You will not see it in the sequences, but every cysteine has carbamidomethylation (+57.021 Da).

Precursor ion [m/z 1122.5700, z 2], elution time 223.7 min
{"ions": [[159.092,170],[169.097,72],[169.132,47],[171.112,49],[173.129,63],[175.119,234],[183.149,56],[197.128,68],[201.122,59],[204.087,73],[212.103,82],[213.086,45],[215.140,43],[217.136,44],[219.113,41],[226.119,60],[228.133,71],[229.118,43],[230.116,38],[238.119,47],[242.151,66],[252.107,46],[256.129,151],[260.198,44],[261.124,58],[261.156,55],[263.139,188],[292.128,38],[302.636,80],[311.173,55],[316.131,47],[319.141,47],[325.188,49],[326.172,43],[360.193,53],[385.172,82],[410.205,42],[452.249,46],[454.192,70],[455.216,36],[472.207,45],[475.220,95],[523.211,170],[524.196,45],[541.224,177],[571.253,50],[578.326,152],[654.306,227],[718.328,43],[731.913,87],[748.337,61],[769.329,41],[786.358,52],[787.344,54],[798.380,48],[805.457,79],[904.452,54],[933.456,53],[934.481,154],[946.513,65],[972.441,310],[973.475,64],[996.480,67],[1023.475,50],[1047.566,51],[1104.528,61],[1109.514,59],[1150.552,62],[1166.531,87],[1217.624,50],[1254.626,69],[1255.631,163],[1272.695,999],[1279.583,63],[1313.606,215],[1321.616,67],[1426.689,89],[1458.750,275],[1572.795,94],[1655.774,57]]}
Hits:
- [Acetyl]-VNESSLNWPQLENIGNFIK	very strong
Modified residues: acetylation on the N-terminus
Theoretical neutral mass: 2243.1222 Da
Mass error: +1.4 ppm
Share of listed intensity explained: 49%
Bonds covered: 11 of 18
Species: Homo sapiens
Measured neutral mass: 2243.125 Da
What each peak is: 159.092 (Imm-W) | 171.112 (internal IG) | 173.129 (internal SL-CO) | 201.122 (internal SL) | 226.119 (internal PQ) | 228.133 (a2) | 238.119 (b2-H2O) | 242.151 (internal QL) | 256.129 (b2) | 260.198 (y2) | 319.141 (internal GNF) | 385.172 (b3) | 454.192 (b4-H2O) | 472.207 (b4) | 541.224 (b5-H2O) | 578.326 (y5) | 654.306 (b6-H2O) | 769.329 (b7-NH3) | 786.358 (b7) | 805.457 (y7) | 934.481 (y8) | 972.441 (b8) | 1047.566 (y9) | 1272.695 (y11) | 1458.750 (y12) | 1572.795 (y13)

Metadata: Taxonomy: Homo sapiens. Sample conditions: strain: OVISE; material: cultured cells; genotype: ARID1A mutant with tet-inducible wild-type ARID1A; treatment: doxycycline (ARID1A induction); dose: 1 µg/ml; time: 96 h; medium: RPMI 1640 with 10% fetal calf serum. Protein cleavage by trypsin. The method of fragmentation was HCD.